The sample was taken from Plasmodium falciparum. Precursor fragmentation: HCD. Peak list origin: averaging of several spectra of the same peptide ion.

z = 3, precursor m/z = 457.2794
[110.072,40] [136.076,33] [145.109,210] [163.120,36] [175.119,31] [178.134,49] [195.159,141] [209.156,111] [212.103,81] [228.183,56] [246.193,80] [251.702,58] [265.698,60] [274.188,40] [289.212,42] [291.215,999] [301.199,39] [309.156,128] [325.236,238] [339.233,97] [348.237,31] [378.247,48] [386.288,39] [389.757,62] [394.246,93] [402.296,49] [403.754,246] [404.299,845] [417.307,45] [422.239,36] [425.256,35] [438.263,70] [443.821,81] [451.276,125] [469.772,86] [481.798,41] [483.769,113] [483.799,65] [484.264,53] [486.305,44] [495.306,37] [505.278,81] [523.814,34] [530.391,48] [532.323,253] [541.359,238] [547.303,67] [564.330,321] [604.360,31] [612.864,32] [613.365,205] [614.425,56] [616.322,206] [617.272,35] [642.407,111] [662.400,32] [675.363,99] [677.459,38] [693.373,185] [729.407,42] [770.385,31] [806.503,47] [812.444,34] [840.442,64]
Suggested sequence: (itraq4)-K(itraq4)LFEC(cam)IK(itraq4) (confident)
Calculated monoisotopic mass: 1368.8165 Da
Explained intensity: 54%
Bond coverage: 6 of 6
Species: Plasmodium falciparum
Ions assigned:
291.215	y1
404.299	y2
564.330	y3
403.754	b4++
145.109	cleaved tag
693.373	y4
451.276	precursor-H2O+++
483.769	b5++
209.156	b1++
675.363	y4-H2O
339.233	b3++
547.303	y3-NH3
840.442	y5
265.698	b2++
484.264	b5++ isotope
530.391	b2
806.503	b4
417.307	b1
274.188	y1-NH3
386.288	y2-H2O
677.459	b3